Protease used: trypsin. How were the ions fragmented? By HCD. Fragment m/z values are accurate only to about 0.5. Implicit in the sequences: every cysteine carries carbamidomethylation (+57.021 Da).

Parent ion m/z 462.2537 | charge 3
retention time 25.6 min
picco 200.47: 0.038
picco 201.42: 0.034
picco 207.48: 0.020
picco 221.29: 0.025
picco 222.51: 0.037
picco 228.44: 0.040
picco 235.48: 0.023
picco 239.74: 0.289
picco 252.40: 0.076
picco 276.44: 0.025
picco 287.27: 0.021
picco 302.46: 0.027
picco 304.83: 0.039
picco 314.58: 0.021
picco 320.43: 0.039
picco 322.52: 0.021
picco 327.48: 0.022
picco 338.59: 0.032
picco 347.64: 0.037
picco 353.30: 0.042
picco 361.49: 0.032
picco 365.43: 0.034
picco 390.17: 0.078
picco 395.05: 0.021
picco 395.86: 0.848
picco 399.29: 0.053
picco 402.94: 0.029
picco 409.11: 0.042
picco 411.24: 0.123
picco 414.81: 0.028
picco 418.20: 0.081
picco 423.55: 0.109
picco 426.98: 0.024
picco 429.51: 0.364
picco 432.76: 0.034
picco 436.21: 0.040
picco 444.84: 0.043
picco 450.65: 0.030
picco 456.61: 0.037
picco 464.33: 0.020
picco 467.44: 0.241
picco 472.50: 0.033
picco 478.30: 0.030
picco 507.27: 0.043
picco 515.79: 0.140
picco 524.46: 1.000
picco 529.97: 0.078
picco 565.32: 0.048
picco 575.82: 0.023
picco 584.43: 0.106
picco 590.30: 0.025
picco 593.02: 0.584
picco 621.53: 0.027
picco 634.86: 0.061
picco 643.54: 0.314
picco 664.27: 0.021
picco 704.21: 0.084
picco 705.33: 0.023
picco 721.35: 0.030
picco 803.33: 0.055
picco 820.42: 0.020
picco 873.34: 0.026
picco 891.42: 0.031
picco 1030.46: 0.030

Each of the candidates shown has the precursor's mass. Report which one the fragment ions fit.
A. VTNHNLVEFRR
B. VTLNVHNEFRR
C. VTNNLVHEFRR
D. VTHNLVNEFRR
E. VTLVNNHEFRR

Final answer: D, VTHNLVNEFRR. Matched b and y fragment ions: 8 for A, 11 for B, 7 for C, 14 for D and 8 for E.

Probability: 99%
Explained peaks:
239.74  y3++
395.86  y9+++
429.51  y10+++
467.44  y7++
478.30  y3+
524.46  y8++
565.32  b5+
593.02  y9++
643.54  y10++
664.27  b6+
704.21  y5-NH3+
705.33  y5-NH3+ isotope
721.35  y5+
820.42  y6+